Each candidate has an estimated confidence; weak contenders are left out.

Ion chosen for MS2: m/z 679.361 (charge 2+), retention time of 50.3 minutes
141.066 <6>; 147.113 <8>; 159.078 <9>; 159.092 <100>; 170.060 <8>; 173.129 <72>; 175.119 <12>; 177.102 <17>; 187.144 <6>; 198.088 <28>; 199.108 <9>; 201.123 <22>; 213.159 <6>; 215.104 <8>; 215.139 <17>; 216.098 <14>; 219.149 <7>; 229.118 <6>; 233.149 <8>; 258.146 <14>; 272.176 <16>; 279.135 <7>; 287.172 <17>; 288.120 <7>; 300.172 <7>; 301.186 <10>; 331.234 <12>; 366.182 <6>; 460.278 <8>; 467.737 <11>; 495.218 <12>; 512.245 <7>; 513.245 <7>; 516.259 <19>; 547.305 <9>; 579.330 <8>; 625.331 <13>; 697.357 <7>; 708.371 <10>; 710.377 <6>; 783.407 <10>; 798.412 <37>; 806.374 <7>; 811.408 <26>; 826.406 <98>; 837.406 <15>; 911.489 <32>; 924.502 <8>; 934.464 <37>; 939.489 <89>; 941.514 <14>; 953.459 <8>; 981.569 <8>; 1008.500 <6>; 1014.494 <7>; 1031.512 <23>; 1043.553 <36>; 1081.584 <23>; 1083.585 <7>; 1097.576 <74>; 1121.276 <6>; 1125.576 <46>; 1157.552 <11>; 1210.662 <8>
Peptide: ASGVPREEIWLT - 99%
Modifications: none | Molecular formula: C61H96N16O19 | Theoretical neutral mass: 1356.7038 Da | Bond coverage: 7 of 11 | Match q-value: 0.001 | Source protein: Glycerol 2-dehydrogenase (NADP(+)) (MMYC01_204901, A0A175W6C4)
Assigned peaks:
141.066 <6> <b2-H2O>; 147.113 <8> <unassigned>; 159.078 <9> <b2>; 159.092 <100> <imm(W)>; 170.060 <8> <unassigned>; 173.129 <72> <unassigned>; 175.119 <12> <unassigned>; 177.102 <17> <unassigned>; 187.144 <6> <unassigned>; 198.088 <28> <b3-H2O>; 199.108 <9> <unassigned>; 201.123 <22> <unassigned>; 213.159 <6> <unassigned>; 215.104 <8> <unassigned>; 215.139 <17> <y2-H2O>; 216.098 <14> <b3>; 219.149 <7> <unassigned>; 229.118 <6> <unassigned>; 233.149 <8> <y2>; 258.146 <14> <unassigned>; 272.176 <16> <unassigned>; 279.135 <7> <unassigned>; 287.172 <17> <unassigned>; 288.120 <7> <unassigned>; 300.172 <7> <unassigned>; 301.186 <10> <unassigned>; 331.234 <12> <unassigned>; 366.182 <6> <unassigned>; 460.278 <8> <unassigned>; 467.737 <11> <unassigned>; 495.218 <12> <unassigned>; 512.245 <7> <internal-PREE>; 513.245 <7> <unassigned>; 516.259 <19> <unassigned>; 547.305 <9> <unassigned>; 579.330 <8> <unassigned>; 625.331 <13> <internal-PREEI>; 697.357 <7> <b7>; 708.371 <10> <unassigned>; 710.377 <6> <unassigned>; 783.407 <10> <unassigned>; 798.412 <37> <a8>; 806.374 <7> <unassigned>; 811.408 <26> <internal-PREEIW>; 826.406 <98> <b8>; 837.406 <15> <unassigned>; 911.489 <32> <unassigned>; 924.502 <8> <unassigned>; 934.464 <37> <unassigned>; 939.489 <89> <b9>; 941.514 <14> <unassigned>; 953.459 <8> <unassigned>; 981.569 <8> <unassigned>; 1008.500 <6> <unassigned>; 1014.494 <7> <unassigned>; 1031.512 <23> <unassigned>; 1043.553 <36> <y8>; 1081.584 <23> <unassigned>; 1083.585 <7> <unassigned>; 1097.576 <74> <a10>; 1121.276 <6> <unassigned>; 1125.576 <46> <b10>; 1157.552 <11> <unassigned>; 1210.662 <8> <unassigned>

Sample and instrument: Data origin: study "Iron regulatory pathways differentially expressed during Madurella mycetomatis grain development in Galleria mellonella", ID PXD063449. Organism(s): Madurella mycetomatis. The enzyme used for digestion was trypsin. Instrument used: Q Exactive. Fragmentation used: HCD.